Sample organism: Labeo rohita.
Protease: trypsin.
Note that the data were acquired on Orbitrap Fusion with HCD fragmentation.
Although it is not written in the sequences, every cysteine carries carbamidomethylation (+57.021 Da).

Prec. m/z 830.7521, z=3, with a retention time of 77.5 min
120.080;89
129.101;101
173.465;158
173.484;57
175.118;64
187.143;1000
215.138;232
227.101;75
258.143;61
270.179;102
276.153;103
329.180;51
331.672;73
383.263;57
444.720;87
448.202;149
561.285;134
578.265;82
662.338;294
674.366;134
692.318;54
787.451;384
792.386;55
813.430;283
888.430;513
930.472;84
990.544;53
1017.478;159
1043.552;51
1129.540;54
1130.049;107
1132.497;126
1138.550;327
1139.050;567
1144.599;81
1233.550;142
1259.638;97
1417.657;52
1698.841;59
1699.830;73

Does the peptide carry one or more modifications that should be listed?
Modifications to report: none.

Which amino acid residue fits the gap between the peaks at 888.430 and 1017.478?
Observed difference: 129.048. Matching residue: glutamate (E). Residue mass: 129.043.

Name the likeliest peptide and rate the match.
1) TLGGQTPHPALALTDEPEPWGFR	99%

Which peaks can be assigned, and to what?
175.12,y1
662.34,y5
331.67,y5++
888.43,y7
444.72,y7++
1017.48,y8
1132.50,y9
1233.55,y10
1417.66,y12
1698.84,y15
1138.55,y21++
215.14,b2
329.18,b4
1144.60,b12
1129.54,y21-H2O++
1130.05,y21-NH3++
187.14,a2
227.10,int. EP
120.08,imm F
1139.05,y21++ M+1
1699.83,y15 M+1

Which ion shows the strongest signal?
m/z 187.143 is due to a2, that is, the first 2 residues (TL), charge 1+, minus CO.

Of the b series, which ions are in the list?
b2, b4 and b12.

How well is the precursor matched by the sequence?
m/z (calc) = 830.7519; error = +0.2 ppm.

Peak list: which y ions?
y1, y5, y7, y8, y9, y10, y12, y15 and y21.